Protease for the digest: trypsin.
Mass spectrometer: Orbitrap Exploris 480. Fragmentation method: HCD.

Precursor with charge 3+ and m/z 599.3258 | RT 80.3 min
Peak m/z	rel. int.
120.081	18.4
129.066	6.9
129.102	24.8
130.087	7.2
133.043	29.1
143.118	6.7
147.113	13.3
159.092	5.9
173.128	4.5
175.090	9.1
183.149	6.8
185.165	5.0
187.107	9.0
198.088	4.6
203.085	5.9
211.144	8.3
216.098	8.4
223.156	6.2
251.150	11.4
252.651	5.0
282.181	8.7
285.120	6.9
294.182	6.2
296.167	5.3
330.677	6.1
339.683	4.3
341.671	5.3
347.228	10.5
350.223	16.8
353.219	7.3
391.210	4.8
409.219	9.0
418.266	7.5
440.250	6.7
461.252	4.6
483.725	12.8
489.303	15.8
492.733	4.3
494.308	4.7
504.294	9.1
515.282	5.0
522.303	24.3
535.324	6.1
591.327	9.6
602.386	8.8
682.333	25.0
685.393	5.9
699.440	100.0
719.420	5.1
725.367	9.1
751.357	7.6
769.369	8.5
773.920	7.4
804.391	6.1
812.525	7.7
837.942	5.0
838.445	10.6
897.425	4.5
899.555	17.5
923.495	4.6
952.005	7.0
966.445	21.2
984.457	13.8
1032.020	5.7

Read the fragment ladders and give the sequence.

The precursor sits at m/z 599.3258 with charge 3+, so the neutral mass is 1794.956 Da.

y ladder, starting at 19.018 for water plus a proton, read from the C-terminus:
y1 147.113: +128.095 = K
y3 347.228: +200.115 = perhaps L/I + S, or T + V (order unknown)
y4 418.266: +71.038 = A
y5 489.303: +71.037 = A
y6 602.386: +113.083 = L/I
y7 699.440: +97.054 = P
y8 812.525: +113.085 = L/I
y9 899.555: +87.030 = S
Beyond the last y ion, up to the whole peptide (MH+): 896.41 = an unassigned stretch

b ladder as read from the N-terminus, with a proton (1.007) as the base:
b2 251.150: +250.143 = perhaps H + L/I (order unknown)
b4 409.219: +158.069 = perhaps A + S, or G + T (order unknown)
b5 522.303: +113.084 = L/I
b6 682.333: +160.030 = C(+57.02)
b7 769.369: +87.036 = S
b8 897.425: +128.056 = Q
b9 984.457: +87.032 = S

Partial sequence: <250.143><158.069>LC(cam)SQSLPLAA<200.115>K. L is written for L/I.

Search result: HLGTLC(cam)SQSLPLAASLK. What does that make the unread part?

The gap of 250.143 is HL, calculated 250.143.
The gap of 158.069 is GT, calculated 158.069.
The gap of 200.115 is SL, calculated 200.116.
Whole peptide: calculated 1794.966 Da, measured 1794.956.

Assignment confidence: 90%
Fragment matches:
mz,ion
699.440,y7
133.043,imm C(cam)
682.333,b6
129.102,y1-18
522.303,b5
966.445,b9-18
899.555,y9
350.223,y7^2+
489.303,y5
984.457,b9
147.113,y1
483.725,b9-18^2+
251.150,b2
347.228,y3
504.294,b5-18
409.219,b4
602.386,y6
282.181,internal-PLA
769.369,b7
216.098,internal-SQ
211.144,internal-LP
812.525,y8
751.357,b7-18
418.266,y4
353.219,internal-PLAA
130.087,y1-17
183.149,internal-LP-28
440.250,internal-PLAAS
223.156,a2
341.671,b6^2+
252.651,b5-18^2+
391.210,b4-18
494.308,a5
198.088,internal-SQ-18
897.425,b8
492.733,b9^2+